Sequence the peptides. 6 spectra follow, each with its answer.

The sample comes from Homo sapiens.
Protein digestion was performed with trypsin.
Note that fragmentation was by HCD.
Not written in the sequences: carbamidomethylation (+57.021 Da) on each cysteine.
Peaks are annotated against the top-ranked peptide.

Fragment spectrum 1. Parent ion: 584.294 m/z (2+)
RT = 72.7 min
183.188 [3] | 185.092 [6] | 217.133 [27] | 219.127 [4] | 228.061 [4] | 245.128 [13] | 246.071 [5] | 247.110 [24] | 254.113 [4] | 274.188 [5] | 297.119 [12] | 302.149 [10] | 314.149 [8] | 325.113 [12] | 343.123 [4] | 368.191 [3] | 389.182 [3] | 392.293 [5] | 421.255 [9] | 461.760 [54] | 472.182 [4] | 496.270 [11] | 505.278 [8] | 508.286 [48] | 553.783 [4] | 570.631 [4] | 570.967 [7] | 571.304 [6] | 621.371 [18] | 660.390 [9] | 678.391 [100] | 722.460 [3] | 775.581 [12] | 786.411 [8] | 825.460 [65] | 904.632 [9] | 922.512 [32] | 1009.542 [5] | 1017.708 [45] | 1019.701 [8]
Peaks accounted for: y2 274.188 | y3 421.255 | y4 508.286 | y5 621.371 | y6 678.391 | y7 825.460 | y8 922.512 | y8++ 461.760 | y9 1009.542 | y9++ 505.278 | b2 246.071 | b3 343.123 | y9-H2O++ 496.270 | b2-H2O 228.061 | b3-H2O 325.113 | b4-H2O 472.182 | int SP 185.092 | int PF-CO 217.133 | int PF 245.128 | int PFG 302.149 | int SPFG 389.182
Proposed peptides:
#1 [Carbamyl]-DSPFGLSFVR (very high, 99%)
PTMs: carbamylation on the N-terminus; Species: Homo sapiens

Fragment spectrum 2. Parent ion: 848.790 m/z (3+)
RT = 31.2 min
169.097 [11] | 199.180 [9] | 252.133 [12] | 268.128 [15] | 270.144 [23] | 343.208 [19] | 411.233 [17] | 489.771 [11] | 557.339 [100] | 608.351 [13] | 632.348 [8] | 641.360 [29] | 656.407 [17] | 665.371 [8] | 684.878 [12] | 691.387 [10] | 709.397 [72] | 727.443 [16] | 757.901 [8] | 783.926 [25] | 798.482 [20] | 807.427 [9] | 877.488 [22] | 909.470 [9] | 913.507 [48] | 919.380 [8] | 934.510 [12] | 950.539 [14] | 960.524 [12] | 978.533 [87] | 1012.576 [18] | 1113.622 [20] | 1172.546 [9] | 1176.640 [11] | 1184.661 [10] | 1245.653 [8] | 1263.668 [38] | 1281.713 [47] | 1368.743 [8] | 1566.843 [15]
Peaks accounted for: y6 557.339 | y7 656.407 | y8 727.443 | y9 798.482 | y10 913.507 | y11 1012.576 | y12 1113.622 | y13 1184.661 | y14 1281.713 | y14++ 641.360 | y15 1368.743 | y15++ 684.878 | y17 1566.843 | y17++ 783.926 | b3 343.208 | b6 608.351 | b7 709.397 | b9 877.488 | b10 978.533 | b10++ 489.771 | b12 1176.640 | b13 1263.668 | b19++ 909.470 | b7-H2O 691.387 | b10-H2O 960.524 | b13-H2O 1245.653 | b16-H2O++ 757.901 | b17-H2O++ 807.427 | a10 950.539 | int PA 169.097 | int PAT-H2O 252.133 | int PAT 270.144 | int PGAGK 411.233
Proposed peptides:
#1 RSVPPATPATPTSPATVDAAVPGAGKK (high, 90%)
PTMs: none; Species: Homo sapiens

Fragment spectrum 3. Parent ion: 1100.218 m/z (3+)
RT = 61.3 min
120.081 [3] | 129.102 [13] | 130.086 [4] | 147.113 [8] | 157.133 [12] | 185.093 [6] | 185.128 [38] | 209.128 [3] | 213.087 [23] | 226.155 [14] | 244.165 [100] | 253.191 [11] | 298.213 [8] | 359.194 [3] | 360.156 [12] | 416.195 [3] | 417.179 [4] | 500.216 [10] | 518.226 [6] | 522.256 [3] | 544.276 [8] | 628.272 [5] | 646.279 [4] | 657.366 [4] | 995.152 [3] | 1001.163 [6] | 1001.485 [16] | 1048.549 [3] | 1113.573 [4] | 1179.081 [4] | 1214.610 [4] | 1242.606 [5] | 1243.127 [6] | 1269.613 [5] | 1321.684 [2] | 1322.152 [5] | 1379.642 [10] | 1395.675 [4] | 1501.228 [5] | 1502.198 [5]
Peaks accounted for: y1 147.113 | y2 244.165 | y3 359.194 | y4 522.256 | y17++ 1048.549 | y21++ 1242.606 | y26++ 1501.228 | b2 185.128 | b3 298.213 | b6 657.366 | y1-H2O 129.102 | y1-NH3 130.086 | y2-H2O 226.155 | a2 157.133 | int PD-CO 185.093 | int PD 213.087 | int PDF 360.156 | int PDFG 417.179 | int PDFGT 518.226 | imm(F) 120.081
Proposed peptides:
#1 IAIPDFGTGAMENWGLITYRETNLLYDPK (high, 90%)
PTMs: none; Species: Homo sapiens

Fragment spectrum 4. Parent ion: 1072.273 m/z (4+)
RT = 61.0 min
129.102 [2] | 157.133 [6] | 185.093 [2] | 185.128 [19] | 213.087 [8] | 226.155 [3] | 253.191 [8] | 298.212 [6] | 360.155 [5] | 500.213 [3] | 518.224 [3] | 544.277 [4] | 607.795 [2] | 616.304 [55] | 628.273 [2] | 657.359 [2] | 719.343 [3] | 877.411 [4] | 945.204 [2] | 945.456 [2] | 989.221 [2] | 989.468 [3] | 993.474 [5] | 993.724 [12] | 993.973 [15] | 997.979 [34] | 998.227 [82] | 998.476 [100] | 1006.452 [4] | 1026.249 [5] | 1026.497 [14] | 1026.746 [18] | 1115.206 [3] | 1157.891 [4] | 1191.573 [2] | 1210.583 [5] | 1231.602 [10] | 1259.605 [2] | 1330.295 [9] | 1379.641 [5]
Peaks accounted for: y6 719.343 | y8 877.411 | y9 1006.452 | y11 1231.602 | y11++ 616.304 | y28+++ 1115.206 | y30+++ 1157.891 | y31+++ 1191.573 | y32+++ 1210.583 | y33+++ 1259.605 | y35+++ 1330.295 | y35++++ 997.979 | y36++++ 1026.249 | b2 185.128 | b3 298.212 | b6 657.359 | y11-NH3++ 607.795 | a2 157.133 | int PDF 360.155 | int PDFGT 518.224 | y35++++ isotope 998.227 | y35++++ 2nd isotope 998.476 | y36++++ isotope 1026.497 | y36++++ 2nd isotope 1026.746
Proposed peptides:
#1 IAIPDFGTGAMENWGLITYRETNLLYDPKESASSNQQR (high, 90%)
PTMs: none; Species: Homo sapiens

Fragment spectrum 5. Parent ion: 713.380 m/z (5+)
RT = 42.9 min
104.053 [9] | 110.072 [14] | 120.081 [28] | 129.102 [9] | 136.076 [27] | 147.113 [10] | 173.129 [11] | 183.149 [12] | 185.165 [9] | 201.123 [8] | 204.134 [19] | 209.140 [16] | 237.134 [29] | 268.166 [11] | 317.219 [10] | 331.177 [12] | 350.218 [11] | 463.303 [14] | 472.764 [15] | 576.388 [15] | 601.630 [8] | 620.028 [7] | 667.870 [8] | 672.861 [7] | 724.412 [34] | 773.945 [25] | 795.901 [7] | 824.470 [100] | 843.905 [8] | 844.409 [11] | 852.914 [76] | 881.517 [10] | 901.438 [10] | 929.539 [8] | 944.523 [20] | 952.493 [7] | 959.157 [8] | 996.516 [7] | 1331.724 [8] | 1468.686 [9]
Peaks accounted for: y1 147.113 | y2 204.134 | y3 317.219 | y11++ 667.870 | y12++ 724.412 | y13++ 773.945 | y14++ 824.470 | y16++ 929.539 | y16+++ 620.028 | y26+++ 952.493 | b2 237.134 | b3 350.218 | b4 463.303 | b5 576.388 | b12++ 672.861 | b16++ 852.914 | b17++ 901.438 | y1-H2O 129.102 | b16-H2O++ 843.905 | a2 209.140 | int TV-CO 173.129 | int TV 201.123 | imm(M) 104.053 | imm(H) 110.072 | imm(Y) 136.076 | b16-H2O++ isotope 844.409
Proposed peptides:
#1 HVIILMTDGLHNMGGDPITVIDEIRDLLYIGK selected as M+1 (high, 90%)
PTMs: none; Species: Homo sapiens

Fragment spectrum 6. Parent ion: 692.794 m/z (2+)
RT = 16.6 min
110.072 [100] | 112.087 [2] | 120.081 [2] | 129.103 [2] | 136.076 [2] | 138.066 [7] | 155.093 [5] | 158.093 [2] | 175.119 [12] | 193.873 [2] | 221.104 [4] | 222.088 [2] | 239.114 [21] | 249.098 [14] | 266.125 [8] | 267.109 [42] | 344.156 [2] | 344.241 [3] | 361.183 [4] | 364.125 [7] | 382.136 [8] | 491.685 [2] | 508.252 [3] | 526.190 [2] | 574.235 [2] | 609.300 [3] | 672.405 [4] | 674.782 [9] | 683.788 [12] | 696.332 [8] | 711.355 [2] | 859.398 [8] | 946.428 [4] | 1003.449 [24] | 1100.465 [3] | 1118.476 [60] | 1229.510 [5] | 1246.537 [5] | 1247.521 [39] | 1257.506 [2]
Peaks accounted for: y1 175.119 | y3 361.183 | y4 508.252 | y5 609.300 | y6 696.332 | y7 859.398 | y8 946.428 | y9 1003.449 | y10 1118.476 | y11 1247.521 | b2 267.109 | b3 382.136 | b5 526.190 | y1-NH3 158.093 | y3-NH3 344.156 | y10-H2O 1100.465 | y11-H2O 1229.510 | b2-H2O 249.098 | b3-H2O 364.125 | a2 239.114 | parent-H2O++ 683.788 | imm(H) 110.072 | imm(R-NH3) 112.087 | imm(F) 120.081 | imm(Y) 136.076
Proposed peptides:
#1 HQ[Deamidated]DGSYSTFGER (very high, 99%)
PTMs: deamidation on Q2; Species: Homo sapiens